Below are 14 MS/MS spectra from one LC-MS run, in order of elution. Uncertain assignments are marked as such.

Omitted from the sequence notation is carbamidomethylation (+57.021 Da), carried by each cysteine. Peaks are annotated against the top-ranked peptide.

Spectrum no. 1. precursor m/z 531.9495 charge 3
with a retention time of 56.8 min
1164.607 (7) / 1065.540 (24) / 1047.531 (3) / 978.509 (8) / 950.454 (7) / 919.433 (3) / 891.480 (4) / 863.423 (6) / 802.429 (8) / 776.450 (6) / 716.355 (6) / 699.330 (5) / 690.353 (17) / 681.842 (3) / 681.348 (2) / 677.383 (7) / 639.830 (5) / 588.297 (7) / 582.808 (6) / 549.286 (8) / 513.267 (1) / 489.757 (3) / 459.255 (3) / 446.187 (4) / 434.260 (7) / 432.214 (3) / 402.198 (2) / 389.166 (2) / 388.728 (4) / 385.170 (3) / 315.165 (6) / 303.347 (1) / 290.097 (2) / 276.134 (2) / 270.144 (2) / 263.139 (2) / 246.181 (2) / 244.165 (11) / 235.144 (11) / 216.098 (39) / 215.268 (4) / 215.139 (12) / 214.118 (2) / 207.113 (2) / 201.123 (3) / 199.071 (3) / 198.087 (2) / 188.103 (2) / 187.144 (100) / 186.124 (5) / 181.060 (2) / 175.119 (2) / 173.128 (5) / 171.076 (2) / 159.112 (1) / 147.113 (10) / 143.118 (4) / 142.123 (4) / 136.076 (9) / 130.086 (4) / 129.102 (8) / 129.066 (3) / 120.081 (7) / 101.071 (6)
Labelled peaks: nothing assigned
Candidates, best first: unknown

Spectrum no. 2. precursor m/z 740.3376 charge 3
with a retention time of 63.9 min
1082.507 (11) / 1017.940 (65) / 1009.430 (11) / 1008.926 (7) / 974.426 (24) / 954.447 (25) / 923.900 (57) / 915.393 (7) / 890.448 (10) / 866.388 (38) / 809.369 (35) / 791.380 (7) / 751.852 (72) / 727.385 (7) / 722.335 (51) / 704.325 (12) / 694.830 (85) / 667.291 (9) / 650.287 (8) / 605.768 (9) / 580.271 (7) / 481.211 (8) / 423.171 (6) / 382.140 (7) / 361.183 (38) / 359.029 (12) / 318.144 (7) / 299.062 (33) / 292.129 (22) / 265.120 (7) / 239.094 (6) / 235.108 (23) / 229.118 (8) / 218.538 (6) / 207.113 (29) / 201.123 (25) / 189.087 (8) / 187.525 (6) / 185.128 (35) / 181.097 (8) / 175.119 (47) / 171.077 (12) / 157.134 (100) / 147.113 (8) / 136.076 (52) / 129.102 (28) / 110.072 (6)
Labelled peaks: y1 +R = 175.119, y3 +AD = 361.183, y3++ = 181.097, y12++ = 694.830, y13++ +N = 751.852, y14++ +D = 809.369, y15++ +N = 866.388, y16++ +N[+0.9840] = 923.900, y17++ +T = 974.426, y18++ +S = 1017.940, b2 +AL = 185.128, y16-NH3++ = 915.393, y18-H2O++ = 1008.926, y18-NH3++ = 1009.430, a2 = 157.134, ST-H2O internal = 171.077, ST internal = 189.087, LS internal = 201.123
Candidates, best first: {"ALSTN[+0.9840]NDNPQEASRPFDADR": "probable, 90%"}

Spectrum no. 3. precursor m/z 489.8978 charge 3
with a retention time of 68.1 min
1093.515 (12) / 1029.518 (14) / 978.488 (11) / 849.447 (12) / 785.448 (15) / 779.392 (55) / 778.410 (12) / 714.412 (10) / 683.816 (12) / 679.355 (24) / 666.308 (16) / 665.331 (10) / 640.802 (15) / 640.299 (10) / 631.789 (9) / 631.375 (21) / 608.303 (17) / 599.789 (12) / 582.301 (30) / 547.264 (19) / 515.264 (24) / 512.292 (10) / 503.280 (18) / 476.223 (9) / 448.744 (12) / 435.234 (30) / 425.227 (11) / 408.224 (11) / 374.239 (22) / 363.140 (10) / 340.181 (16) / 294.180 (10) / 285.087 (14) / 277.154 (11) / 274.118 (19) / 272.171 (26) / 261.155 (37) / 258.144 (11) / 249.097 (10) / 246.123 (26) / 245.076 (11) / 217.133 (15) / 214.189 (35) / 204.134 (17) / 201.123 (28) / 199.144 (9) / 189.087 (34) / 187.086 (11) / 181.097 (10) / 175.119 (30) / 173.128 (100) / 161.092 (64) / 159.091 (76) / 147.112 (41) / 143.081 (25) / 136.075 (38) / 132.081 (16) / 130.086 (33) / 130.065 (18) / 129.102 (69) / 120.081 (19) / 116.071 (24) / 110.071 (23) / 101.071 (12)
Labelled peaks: nothing assigned
Candidates, best first: unassigned

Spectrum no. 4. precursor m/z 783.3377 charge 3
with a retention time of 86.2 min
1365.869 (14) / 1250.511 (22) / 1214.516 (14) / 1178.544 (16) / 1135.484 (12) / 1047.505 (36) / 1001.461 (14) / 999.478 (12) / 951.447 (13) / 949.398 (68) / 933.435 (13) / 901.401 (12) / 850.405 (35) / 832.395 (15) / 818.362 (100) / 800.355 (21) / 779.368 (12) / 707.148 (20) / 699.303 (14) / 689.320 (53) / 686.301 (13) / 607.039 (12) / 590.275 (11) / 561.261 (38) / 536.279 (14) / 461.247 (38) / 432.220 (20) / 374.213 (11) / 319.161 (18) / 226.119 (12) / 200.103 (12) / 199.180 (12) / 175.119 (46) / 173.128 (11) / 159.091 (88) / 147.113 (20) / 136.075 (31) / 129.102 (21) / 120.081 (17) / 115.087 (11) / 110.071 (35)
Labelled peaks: nothing assigned
Candidates, best first: no reliable match

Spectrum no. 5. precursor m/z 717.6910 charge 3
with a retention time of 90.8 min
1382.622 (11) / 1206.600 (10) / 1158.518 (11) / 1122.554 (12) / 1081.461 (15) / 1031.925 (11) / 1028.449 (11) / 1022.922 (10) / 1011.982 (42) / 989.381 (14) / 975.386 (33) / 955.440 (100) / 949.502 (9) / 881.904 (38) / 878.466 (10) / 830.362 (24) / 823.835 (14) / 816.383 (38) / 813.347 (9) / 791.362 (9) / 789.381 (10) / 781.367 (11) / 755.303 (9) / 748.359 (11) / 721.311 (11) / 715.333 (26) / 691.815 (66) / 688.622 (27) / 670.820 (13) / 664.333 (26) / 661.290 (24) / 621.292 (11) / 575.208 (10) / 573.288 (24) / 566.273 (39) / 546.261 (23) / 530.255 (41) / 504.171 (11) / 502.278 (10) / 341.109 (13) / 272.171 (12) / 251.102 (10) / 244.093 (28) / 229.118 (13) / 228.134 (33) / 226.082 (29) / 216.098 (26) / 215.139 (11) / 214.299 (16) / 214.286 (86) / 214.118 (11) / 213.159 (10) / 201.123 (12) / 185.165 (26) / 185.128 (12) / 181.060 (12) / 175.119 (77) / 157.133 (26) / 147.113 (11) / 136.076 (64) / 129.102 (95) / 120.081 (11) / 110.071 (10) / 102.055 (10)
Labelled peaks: y1 +R = 175.119, y5 = 573.288, y9 = 1028.449, y11++ +GR = 621.292, y12++ +V = 670.820, y14++ +YQ = 816.383, y15++ +M = 881.904, y16++ +F = 955.440, y17++ +L = 1011.982, b8-H2O = 949.502, E immonium = 102.055, H immonium = 110.071, F immonium = 120.081, Y immonium = 136.076
Candidates, best first: {"KLFMYQVGRPNEN[+0.9840]GFGHR": "probable, 95%"}

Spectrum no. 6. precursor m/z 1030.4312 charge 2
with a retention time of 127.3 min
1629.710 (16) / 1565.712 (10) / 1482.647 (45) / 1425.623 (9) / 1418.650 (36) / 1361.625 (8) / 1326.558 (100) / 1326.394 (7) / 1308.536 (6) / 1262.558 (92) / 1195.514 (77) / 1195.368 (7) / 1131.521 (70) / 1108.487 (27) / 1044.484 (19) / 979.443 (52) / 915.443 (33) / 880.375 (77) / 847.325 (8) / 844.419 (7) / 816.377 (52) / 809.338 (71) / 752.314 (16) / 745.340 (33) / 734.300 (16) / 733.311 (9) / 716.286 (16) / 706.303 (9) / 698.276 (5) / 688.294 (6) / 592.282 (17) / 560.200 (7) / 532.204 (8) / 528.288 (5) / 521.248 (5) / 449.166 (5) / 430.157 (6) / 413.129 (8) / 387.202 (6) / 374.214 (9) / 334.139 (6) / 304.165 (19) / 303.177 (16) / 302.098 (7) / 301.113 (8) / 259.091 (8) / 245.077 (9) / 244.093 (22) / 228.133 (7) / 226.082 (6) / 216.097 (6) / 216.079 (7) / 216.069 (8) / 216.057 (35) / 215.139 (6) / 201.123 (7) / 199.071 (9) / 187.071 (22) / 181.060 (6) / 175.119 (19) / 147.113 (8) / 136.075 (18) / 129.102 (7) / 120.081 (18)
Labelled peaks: y1 +R = 175.119, y3 +GA = 303.177, y4 +A = 374.214, y5 +M[+15.9949] = 521.248, y6 +A = 592.282, y7 +C = 752.314, y8 +G = 809.338, y9 +A = 880.375, y10 +V = 979.443, y11 +E = 1108.487, y12 +S = 1195.514, y13 +M = 1326.558, y14 +V = 1425.623, y15 +G = 1482.647, y16 +F = 1629.710, b2 +GE = 187.071, b3 +N[+0.9840] = 302.098, b7 = 734.300, b13 = 1308.536, y6-CH4SO = 528.288, y8-CH4SO = 745.340, y9-CH4SO = 816.377, y10-CH4SO = 915.443, y11-CH4SO = 1044.484, y12-CH4SO = 1131.521, y13-CH4SO = 1262.558, y14-CH4SO = 1361.625, y15-CH4SO = 1418.650, y15-NH3++ = 733.311, y16-CH4SO = 1565.712, b4-H2O = 413.129, b5-H2O = 560.200, b7-H2O = 716.286, b8-H2O = 847.325, a7 = 706.303, VAG internal = 228.133, EN[+0.9840] internal = 245.077, FGV internal = 304.165, EFG internal = 334.139, N[+0.9840]EFG internal = 449.166, F immonium = 120.081
Candidates, best first: {"GEN[+0.9840]EFGVMSEVAGCAM[+15.9949]AGAR": "probable, 90%"}

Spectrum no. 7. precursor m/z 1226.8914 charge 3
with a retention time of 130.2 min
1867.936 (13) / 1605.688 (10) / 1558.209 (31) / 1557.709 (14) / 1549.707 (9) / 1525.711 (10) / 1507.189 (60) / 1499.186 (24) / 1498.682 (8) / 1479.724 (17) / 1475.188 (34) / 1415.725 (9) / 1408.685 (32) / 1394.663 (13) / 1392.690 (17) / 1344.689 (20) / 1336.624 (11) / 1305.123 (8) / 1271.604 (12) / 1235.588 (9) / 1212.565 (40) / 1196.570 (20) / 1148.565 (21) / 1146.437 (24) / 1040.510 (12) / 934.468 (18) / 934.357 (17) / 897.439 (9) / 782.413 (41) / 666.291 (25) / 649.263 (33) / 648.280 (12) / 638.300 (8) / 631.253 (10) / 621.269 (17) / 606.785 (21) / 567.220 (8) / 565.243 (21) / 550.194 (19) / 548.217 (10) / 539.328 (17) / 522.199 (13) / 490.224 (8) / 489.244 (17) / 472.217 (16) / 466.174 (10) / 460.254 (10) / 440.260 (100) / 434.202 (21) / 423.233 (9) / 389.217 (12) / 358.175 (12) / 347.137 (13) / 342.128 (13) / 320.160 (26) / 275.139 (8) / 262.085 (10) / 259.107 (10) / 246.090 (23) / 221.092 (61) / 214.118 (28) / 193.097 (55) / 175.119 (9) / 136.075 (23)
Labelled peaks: y1 +R = 175.119, y4 +PPA = 440.260, y5 +V = 539.328, y7 +NE = 782.413, y8 +D = 897.439, y11 +PAM = 1196.570, y13 +PV = 1392.690, b2 +GY = 221.092, b3 +V = 320.160, y4-NH3 = 423.233, a2 = 193.097, PED internal = 342.128, PYK internal = 389.217, PYKA internal = 460.254, Y immonium = 136.075
Candidates, best first: {"GYVEMTPEDMAFS[+27.9949]EPDPYKAPVPAMDNEVPPAR": "unlikely, 15%", "GYVEMT[+27.9949]PEDMAFSEPDPYKAPVPAMDNEVPPAR": "unlikely, 15%", "another sequence or form": "likely, 70%"}

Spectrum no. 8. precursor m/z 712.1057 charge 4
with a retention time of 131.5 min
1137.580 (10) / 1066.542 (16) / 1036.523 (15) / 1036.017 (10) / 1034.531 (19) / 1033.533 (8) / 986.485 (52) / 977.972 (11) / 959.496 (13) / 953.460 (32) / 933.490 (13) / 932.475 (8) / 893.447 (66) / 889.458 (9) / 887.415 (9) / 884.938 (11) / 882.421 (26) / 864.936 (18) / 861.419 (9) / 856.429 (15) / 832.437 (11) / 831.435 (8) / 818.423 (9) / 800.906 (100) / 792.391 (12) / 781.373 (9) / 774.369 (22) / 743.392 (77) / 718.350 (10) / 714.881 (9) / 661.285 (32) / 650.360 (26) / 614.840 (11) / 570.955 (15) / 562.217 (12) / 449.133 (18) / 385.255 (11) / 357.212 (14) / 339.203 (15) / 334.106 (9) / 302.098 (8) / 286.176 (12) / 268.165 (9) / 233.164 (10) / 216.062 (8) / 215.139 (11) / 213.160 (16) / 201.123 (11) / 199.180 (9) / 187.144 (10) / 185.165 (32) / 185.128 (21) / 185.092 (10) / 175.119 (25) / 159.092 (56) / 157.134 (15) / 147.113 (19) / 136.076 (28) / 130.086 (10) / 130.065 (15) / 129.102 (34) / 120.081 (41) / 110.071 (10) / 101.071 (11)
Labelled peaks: y1 +R = 175.119, y3 +PI = 385.255, y8 = 959.496, y10++ +LR = 614.840, y11++ +A = 650.360, y12++ +E = 714.881, y13++ +G = 743.392, y14++ +N[+0.9840] = 800.906, y15++ +Q = 864.936, y16++ +G = 893.447, y17++ +W = 986.485, y18++ +V = 1036.017, b2 +VL = 213.160, b6 = 661.285, b7 +I = 774.369, y14-NH3++ = 792.391, y15-NH3++ = 856.429, y16-NH3++ = 884.938, y17-NH3++ = 977.972, a2 = 185.165, AL-CO internal = 157.134, AL internal = 185.128, DDA internal = 302.098, DAM[+15.9949] internal = 334.106, DDAM[+15.9949] internal = 449.133, Q immonium = 101.071, Y immonium = 136.076, W immonium = 159.092, y18++ isotope = 1036.523
Candidates, best first: {"VLDDAM[+15.9949]IVWGQN[+0.9840]GEALRPEQGYPIR picked at isotope +1": "probable, 90%"}

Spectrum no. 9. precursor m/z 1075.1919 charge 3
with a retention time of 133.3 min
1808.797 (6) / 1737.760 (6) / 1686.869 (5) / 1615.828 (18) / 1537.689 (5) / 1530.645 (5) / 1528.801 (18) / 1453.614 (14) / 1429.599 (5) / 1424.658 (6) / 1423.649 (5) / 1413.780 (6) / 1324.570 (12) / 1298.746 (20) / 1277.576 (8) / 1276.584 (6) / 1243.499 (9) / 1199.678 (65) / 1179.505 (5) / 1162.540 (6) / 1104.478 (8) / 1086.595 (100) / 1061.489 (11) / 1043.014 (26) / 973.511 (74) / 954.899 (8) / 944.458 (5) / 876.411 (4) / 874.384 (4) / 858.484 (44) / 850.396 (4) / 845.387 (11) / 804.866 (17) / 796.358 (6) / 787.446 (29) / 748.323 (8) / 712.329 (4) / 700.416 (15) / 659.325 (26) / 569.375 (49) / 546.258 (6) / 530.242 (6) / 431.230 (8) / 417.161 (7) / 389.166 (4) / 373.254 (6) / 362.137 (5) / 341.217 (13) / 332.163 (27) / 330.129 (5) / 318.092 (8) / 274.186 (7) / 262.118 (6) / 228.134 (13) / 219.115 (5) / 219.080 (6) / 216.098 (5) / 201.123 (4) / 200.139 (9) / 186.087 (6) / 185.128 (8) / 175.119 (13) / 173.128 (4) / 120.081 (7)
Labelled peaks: nothing assigned
Candidates, best first: not identified

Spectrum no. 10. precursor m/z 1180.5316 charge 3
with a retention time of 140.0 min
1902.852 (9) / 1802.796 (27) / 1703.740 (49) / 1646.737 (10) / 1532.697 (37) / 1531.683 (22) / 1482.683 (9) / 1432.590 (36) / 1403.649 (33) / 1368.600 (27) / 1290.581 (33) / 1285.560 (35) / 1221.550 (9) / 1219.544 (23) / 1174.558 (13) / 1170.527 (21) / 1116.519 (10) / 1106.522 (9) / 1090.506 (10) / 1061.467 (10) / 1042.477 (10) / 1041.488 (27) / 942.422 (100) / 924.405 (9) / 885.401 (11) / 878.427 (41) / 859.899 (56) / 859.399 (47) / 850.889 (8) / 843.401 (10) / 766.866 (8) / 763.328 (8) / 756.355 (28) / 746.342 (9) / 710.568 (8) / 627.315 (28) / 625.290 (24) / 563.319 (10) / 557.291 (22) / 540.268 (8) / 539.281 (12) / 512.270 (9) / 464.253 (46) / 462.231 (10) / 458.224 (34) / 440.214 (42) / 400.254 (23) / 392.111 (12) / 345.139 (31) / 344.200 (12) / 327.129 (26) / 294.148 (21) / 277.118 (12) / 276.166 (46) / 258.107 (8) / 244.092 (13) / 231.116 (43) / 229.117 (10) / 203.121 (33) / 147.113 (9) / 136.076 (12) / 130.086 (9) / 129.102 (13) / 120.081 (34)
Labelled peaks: y1 +K = 147.113, y2 +M[+15.9949] = 294.148, y4 +GL = 464.253, y5 +Y = 627.315, y6 +E = 756.355, y7 +E = 885.401, b2 +MV = 231.116, b3 +I = 344.200, y1-H2O = 129.102, y1-NH3 = 130.086, y2-NH3 = 277.118, y4-CH4SO = 400.254, y5-CH4SO = 563.319, a2 = 203.121, KEEA internal = 458.224, F immonium = 120.081, Y immonium = 136.076
Candidates, best first: {"MVIEEGTSKEEAIEN[+0.9840]AFEVMDEVAEEYGLM[+15.9949]K picked at isotope +2": "likely, 75%", "MVIEEGTSKEEAIENAFEVMDEVAEEYGLM[+15.9949]K picked at isotope +3": "unlikely, 15%"}

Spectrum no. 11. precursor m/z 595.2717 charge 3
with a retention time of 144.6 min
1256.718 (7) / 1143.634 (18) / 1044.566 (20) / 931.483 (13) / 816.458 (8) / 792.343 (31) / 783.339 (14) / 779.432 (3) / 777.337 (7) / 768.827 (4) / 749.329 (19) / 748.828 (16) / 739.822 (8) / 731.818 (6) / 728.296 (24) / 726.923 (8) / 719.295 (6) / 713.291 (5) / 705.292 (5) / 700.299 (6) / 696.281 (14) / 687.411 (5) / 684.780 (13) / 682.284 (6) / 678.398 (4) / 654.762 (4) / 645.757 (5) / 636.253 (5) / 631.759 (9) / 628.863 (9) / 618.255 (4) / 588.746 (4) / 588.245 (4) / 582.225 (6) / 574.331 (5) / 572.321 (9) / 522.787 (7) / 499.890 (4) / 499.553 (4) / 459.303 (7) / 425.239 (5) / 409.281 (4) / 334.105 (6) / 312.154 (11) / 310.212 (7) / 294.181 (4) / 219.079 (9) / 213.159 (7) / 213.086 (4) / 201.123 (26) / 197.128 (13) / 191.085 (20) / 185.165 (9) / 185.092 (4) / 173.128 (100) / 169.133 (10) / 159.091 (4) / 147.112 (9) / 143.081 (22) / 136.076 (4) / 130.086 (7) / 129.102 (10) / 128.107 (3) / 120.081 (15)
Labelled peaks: y1 +K = 147.112, y2 +F = 294.181, y3++ +V = 197.128, y11++ = 700.299, y12++ +P = 748.828, y12+++ = 499.553, y13++ +S = 792.343, b2 +SL = 201.123, y1-H2O = 129.102, y1-NH3 = 130.086, y10-NH3++ = 618.255, y12-H2O++ = 739.822, y13-H2O++ = 783.339, a2 = 173.128, F immonium = 120.081, Y immonium = 136.076, W immonium = 159.091, y12+++ isotope = 499.890, y12++ isotope = 749.329
Candidates, best first: {"SLSPFAYSEGWQVFK + a calcium ion in place of two protons (+37.947 Da) (site open)": "possible, 40%", "another sequence or form": "possible, 60%"}

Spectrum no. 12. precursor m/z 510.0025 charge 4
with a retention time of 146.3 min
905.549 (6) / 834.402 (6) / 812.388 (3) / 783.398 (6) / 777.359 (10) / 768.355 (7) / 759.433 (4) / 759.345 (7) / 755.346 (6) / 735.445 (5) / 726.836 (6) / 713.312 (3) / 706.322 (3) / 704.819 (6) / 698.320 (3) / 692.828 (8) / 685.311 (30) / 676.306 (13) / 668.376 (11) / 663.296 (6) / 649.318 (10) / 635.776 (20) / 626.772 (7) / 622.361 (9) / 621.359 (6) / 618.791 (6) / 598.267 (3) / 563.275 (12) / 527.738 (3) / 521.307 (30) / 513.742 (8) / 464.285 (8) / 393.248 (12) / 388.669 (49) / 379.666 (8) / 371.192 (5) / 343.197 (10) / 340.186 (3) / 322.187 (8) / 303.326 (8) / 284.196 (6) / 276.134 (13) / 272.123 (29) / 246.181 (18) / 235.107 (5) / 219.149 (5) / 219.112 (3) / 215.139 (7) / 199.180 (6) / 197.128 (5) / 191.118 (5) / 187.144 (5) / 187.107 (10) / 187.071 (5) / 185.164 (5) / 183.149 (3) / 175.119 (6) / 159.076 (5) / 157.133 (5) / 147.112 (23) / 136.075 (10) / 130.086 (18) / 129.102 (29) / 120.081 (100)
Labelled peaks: y1 +K = 147.112, y2 +V = 246.181, y3 +F = 393.248, y3++ = 197.128, y4 +A = 464.285, y5 +G = 521.307, y6 +F = 668.376, y11++ = 598.267, y13++ +TV = 698.320, y14++ +G = 726.836, y15++ +T = 777.359, b3 +VGD = 272.123, b4 +V = 371.192, y1-NH3 = 130.086, y15-H2O++ = 768.355, a2 = 129.102, a4 = 343.197, TG internal = 159.076, VS internal = 187.107, IT-CO internal = 187.144, AF-CO internal = 191.118, IT internal = 215.139, AF internal = 219.112, FGA internal = 276.134, F immonium = 120.081
Candidates, best first: {"VGDVITGTVSSVTDFGAFVK plus a calcium ion in place of two protons (+37.947 Da), site not determined": "probable, 90%"}

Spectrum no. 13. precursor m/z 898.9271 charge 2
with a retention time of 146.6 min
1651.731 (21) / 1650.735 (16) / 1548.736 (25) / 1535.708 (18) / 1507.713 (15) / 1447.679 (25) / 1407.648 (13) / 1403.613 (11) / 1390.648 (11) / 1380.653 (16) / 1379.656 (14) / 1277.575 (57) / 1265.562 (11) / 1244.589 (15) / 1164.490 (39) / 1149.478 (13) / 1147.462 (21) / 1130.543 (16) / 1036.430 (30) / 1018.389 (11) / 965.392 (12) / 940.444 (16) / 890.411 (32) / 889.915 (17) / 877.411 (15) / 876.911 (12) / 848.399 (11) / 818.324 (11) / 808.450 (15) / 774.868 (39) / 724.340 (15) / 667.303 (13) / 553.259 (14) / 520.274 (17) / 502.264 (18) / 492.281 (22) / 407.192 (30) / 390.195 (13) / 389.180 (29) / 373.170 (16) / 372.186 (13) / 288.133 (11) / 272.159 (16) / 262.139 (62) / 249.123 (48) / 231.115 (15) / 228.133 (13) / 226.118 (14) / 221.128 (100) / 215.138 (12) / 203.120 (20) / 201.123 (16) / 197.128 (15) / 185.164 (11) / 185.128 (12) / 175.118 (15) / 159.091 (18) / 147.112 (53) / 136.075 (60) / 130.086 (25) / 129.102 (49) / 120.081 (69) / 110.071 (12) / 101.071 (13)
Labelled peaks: y1 +K = 147.112, y2 +D = 262.139, y3 +Q = 390.195, y4 +Y = 553.259, y5 +N = 667.303, y6 +E[+21.9819] = 818.324, y7 +F = 965.392, y8 +A = 1036.430, y9 +Q = 1164.490, y10 +I = 1277.575, y11 +I = 1390.648, y12 +G = 1447.679, y12++ = 724.340, y13 +T = 1548.736, y13++ = 774.868, y14++ +F = 848.399, b2 +TF = 249.123, b4 +TG = 407.192, b5 +I = 520.274, b10 = 1130.543, b11 +N = 1244.589, b12 +Y = 1407.648, b13 +Q = 1535.708, b14 +D = 1650.735, y1-H2O = 129.102, y1-NH3 = 130.086, y3-H2O = 372.186, y3-NH3 = 373.170, y9-NH3 = 1147.462, b2-H2O = 231.115, b4-H2O = 389.180, b5-H2O = 502.264, a2 = 221.128, a5 = 492.281, a12 = 1379.656, a13 = 1507.713, p-H2O++ = 889.915, p-NH3++ = 890.411, TGI internal = 272.159, Q immonium = 101.071, F immonium = 120.081, Y immonium = 136.075, a12 isotope = 1380.653, b14 isotope = 1651.731
Candidates, best first: {"TFTGIIQAFENYQDK plus a sodium ion in place of a proton (+21.982 Da), site not determined": "probable, 90%"}

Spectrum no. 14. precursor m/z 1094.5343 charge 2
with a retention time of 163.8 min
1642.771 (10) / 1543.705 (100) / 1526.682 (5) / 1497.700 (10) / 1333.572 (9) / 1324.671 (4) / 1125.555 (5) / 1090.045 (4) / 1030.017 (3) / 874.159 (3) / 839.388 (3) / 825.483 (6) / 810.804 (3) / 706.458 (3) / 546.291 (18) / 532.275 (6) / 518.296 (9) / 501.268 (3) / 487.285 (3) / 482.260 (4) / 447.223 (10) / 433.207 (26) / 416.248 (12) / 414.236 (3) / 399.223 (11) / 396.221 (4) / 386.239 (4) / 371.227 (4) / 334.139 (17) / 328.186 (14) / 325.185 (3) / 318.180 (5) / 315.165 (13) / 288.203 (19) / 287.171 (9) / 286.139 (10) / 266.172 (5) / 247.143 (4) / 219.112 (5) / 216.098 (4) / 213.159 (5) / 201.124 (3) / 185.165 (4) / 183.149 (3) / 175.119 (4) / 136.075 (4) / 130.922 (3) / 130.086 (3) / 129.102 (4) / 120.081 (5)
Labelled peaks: y1 +R = 175.119, y2 +L = 288.203, y4 +T[+27.9949]D = 532.275, y7 +GYS = 839.388, y11 = 1333.572, y13 +PL = 1543.705, y14 +V = 1642.771, b2 +IV = 213.159, b3 +D = 328.186, b4 +A = 399.223, b5 +F = 546.291, y13-NH3 = 1526.682, a2 = 185.165, a4 = 371.227, a5 = 518.296, LS internal = 201.124, AF internal = 219.112, FV internal = 247.143, VDA internal = 286.139, AFV internal = 318.180, DAF internal = 334.139, VDAF internal = 433.207, F immonium = 120.081, Y immonium = 136.075
Candidates, best first: {"IVDAFVPLSEMFGYST[+27.9949]DLR": "likely, 80%", "IVDAFVPLSEMFGYS[+27.9949]TDLR": "unlikely, 5%", "another sequence or form": "unlikely, 15%"}

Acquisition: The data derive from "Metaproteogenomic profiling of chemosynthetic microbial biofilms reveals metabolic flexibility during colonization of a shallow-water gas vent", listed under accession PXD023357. Conditions of this sample: organism: microbial mat metagenome (Epsilon- and Gammaproteobacteria); material: filamentous microbial biofilm; setting: shallow-water marine gas vent, about 3 m depth; extract: total protein, Laemmli buffer and urea, in-gel trypsin digest; method: label-free nanoLC-MS/MS, C18, Q Exactive HF, data-dependent acquisition. The protease here was trypsin.